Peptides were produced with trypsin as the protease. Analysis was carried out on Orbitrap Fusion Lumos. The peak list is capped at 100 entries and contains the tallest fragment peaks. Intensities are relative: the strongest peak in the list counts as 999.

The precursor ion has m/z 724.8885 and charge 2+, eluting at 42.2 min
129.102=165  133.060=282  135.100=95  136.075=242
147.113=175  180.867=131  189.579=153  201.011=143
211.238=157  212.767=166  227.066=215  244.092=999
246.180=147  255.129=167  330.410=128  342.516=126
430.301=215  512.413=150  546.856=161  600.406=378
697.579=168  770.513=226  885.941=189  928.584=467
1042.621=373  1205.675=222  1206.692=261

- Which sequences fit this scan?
  1. DQYNGTGIGLAIVK (0.99)

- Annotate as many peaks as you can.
  147.11 -> y1, 246.18 -> y2, 430.30 -> y4, 600.41 -> y6, 770.51 -> y8, 928.58 -> y10, 1042.62 -> y11, 1205.68 -> y12, 244.09 -> b2, 129.10 -> y1-H2O, 227.07 -> b2-NH3, 136.08 -> imm. Y